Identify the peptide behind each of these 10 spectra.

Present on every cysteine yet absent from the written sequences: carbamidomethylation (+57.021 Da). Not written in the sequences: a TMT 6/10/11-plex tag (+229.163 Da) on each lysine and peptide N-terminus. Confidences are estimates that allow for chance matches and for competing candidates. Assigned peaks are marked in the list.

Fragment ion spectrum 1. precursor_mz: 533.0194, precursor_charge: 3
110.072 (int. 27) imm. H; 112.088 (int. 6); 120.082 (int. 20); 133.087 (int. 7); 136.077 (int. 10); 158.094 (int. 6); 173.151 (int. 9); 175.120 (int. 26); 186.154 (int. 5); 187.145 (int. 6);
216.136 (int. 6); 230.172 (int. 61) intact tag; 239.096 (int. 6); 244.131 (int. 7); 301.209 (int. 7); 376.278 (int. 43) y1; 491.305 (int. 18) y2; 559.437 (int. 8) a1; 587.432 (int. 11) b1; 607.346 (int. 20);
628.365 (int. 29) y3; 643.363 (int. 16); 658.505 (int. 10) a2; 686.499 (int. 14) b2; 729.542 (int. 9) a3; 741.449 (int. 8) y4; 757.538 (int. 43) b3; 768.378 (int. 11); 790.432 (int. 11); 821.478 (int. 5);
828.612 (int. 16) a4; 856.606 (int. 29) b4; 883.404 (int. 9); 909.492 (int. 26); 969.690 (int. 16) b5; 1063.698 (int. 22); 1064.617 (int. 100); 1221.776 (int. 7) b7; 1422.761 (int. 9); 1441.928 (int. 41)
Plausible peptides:
1. KVAVLHDK: 0.99
Mass error: +2.0 ppm; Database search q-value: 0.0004; Residues the ladder does not order: none

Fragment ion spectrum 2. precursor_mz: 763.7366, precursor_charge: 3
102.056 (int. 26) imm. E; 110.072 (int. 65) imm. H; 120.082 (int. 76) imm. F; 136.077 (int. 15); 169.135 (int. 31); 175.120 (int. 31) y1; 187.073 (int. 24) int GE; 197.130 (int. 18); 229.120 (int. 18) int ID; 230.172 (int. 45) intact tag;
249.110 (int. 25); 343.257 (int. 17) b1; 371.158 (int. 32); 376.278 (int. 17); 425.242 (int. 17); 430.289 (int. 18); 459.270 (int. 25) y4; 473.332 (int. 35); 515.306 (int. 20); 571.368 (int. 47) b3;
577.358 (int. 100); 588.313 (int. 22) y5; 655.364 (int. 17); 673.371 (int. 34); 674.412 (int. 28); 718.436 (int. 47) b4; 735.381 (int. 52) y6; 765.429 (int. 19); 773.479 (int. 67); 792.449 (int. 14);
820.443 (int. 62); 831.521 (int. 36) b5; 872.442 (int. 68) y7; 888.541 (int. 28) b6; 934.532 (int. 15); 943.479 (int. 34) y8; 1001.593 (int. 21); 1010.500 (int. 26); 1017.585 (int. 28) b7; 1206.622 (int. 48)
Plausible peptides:
1. LIDFLGEESLAHFEGVQR: 0.90
Mass error: -5.4 ppm; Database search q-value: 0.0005; Residues the ladder does not order: I2-D3, E8-L10, G15-Q17

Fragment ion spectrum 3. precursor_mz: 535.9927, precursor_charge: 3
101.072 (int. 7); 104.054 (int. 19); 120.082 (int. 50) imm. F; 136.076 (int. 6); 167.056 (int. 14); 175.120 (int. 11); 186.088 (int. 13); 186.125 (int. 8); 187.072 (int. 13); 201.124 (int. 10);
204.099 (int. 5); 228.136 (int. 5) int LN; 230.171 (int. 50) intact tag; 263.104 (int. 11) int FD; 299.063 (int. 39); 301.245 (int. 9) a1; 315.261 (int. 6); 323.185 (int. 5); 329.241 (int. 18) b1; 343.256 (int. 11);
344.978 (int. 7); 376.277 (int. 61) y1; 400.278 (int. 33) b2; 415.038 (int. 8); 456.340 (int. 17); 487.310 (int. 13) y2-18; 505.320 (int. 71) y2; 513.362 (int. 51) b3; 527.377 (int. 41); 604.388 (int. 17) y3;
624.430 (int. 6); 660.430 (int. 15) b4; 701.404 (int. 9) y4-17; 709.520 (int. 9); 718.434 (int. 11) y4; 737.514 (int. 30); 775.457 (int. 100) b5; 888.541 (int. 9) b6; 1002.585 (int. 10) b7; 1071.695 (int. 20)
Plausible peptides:
1. VALFDLNVEK: 0.99
Mass error: +1.2 ppm; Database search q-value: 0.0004; Residues the ladder does not order: none

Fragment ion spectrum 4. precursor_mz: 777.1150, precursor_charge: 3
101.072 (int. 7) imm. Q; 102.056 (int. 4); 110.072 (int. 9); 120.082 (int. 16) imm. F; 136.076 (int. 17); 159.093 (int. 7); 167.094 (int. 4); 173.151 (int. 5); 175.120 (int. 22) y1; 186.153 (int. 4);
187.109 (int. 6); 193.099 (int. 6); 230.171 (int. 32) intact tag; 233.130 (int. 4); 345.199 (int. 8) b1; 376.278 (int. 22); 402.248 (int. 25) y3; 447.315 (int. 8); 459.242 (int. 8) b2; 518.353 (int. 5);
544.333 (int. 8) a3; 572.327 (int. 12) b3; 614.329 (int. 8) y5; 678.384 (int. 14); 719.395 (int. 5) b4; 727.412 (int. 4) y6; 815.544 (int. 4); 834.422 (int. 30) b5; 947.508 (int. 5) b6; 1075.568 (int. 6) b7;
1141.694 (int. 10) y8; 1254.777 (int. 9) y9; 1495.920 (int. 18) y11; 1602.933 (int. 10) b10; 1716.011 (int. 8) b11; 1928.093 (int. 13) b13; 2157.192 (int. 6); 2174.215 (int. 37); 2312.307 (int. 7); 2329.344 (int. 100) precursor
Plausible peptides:
1. DNIFDLQIGKLPDVQR: 0.99
Mass error: +1.0 ppm; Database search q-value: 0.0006; Residues the ladder does not order: G9-K10, P12-D13, V14-Q15

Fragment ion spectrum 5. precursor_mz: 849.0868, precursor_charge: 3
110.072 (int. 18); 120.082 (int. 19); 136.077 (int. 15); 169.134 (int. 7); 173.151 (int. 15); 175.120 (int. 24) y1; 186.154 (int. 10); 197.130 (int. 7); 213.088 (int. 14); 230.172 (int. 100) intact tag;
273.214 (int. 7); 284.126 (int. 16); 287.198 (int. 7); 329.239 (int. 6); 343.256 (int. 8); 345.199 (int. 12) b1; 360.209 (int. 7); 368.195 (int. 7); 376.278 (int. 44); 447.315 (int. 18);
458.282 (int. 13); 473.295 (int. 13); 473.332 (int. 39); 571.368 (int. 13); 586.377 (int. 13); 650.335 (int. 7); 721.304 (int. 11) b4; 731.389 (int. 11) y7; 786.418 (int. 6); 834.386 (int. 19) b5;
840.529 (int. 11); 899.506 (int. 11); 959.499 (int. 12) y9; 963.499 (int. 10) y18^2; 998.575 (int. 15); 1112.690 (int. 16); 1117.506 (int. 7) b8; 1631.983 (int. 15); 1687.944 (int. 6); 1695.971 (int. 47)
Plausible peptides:
1. DDCTLPDAIENIDIGGPTMLR: 0.90
Mass error: -0.7 ppm; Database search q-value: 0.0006; Residues the ladder does not order: D2-C3, P6-A8, I9-I12, D13-I14, G15-L20

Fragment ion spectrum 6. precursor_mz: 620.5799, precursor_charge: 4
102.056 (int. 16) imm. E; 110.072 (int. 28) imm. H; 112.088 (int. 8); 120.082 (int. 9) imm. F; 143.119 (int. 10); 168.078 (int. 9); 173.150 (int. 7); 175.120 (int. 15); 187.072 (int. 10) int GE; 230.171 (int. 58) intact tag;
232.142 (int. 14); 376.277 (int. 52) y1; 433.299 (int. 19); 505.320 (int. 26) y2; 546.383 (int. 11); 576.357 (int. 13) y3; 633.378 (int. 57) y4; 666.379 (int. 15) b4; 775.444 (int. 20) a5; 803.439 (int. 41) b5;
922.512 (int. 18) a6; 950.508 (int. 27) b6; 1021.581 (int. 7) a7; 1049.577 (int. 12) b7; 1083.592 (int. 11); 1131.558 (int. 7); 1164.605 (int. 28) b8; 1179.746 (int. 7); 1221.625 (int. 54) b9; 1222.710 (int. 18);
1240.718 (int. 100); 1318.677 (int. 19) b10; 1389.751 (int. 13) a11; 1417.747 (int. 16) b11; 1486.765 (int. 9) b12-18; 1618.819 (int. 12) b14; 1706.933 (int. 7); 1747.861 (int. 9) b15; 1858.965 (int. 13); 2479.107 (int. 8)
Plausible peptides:
1. EHGLHFVDGPVSGGEVGAEK: 0.99
Mass error: -0.2 ppm; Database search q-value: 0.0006; Residues the ladder does not order: E1-L4, S12-G14

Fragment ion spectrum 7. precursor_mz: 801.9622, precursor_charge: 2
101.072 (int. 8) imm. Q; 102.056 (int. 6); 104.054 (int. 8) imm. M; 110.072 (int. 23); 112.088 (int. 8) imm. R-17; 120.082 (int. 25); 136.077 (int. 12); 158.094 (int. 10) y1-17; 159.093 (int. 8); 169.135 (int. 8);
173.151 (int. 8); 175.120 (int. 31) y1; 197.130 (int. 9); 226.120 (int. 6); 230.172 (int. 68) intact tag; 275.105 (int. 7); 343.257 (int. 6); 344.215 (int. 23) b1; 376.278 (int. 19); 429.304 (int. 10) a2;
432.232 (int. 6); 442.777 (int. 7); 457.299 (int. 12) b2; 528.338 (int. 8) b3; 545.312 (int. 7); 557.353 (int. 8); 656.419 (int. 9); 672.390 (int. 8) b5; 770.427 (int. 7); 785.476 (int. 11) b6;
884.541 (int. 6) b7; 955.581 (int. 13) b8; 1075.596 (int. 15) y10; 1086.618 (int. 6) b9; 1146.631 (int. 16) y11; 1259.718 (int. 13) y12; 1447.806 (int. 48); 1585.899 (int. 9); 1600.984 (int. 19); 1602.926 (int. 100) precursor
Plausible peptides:
1. NLAGSLVAMIQTR: 0.99
Mass error: -1.7 ppm; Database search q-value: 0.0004; Residues the ladder does not order: G4-S5, I10-T12

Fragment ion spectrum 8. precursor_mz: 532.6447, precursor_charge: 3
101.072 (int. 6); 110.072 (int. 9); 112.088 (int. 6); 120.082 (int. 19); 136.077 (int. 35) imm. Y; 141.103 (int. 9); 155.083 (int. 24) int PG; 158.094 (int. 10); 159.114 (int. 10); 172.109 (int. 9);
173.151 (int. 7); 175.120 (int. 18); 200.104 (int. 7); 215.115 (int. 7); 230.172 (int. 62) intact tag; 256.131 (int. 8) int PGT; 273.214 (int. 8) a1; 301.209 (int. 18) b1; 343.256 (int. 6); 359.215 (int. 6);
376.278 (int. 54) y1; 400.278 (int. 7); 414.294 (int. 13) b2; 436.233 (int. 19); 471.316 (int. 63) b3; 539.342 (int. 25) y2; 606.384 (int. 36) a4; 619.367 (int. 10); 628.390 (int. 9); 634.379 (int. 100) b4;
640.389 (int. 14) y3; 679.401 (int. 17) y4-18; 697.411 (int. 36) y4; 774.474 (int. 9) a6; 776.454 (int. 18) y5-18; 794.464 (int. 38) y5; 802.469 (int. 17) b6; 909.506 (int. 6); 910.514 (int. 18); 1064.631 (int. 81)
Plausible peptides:
1. ALGYPAPGTYK: 0.99
Mass error: -0.1 ppm; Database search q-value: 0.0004; Residues the ladder does not order: P5-A6

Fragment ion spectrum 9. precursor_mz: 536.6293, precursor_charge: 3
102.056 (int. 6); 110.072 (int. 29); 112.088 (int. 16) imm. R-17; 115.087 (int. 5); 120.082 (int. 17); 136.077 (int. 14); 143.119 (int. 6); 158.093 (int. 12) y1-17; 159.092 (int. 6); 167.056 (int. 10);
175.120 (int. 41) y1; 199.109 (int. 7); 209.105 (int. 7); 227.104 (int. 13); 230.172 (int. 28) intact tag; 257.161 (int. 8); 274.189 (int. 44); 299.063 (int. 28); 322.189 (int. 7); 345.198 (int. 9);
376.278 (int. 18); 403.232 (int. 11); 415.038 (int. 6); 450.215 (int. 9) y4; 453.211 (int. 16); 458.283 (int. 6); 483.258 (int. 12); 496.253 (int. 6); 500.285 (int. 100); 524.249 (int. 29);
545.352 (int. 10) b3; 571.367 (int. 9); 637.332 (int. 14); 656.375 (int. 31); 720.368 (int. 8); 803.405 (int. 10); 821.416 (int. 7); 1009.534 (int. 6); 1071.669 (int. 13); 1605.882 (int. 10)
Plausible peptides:
1. TLTITDNGIGMSR: 0.90
Mass error: +6.8 ppm; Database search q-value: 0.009; Residues the ladder does not order: T1-T3, I4-I9, G10-S12

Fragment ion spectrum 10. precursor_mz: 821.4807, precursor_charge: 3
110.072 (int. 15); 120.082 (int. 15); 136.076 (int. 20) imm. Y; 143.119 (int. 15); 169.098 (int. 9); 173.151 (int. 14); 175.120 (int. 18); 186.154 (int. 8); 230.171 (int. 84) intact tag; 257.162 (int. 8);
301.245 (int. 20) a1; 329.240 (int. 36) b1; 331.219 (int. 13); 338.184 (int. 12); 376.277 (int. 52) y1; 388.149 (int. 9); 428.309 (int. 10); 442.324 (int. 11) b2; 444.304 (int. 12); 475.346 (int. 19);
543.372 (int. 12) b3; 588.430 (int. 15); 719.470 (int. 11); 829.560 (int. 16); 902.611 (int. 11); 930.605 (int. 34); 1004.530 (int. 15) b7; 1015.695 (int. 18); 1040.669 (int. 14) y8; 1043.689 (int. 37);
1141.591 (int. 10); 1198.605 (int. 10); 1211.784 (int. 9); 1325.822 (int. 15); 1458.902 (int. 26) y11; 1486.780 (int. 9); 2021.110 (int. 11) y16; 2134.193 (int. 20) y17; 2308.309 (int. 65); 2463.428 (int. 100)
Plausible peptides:
1. VLTVSCDVYRPAAIAQLK: 0.90
Mass error: +2.9 ppm; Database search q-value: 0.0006; Residues the ladder does not order: V4-D7, V8-R10, P11-L17

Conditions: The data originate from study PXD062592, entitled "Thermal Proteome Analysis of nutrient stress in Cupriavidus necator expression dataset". organism=Cupriavidus necator H16. Proteolysis was carried out with trypsin. MS instrument: Q Exactive. Charge deconvolution was applied to those fragments whose charge was readable.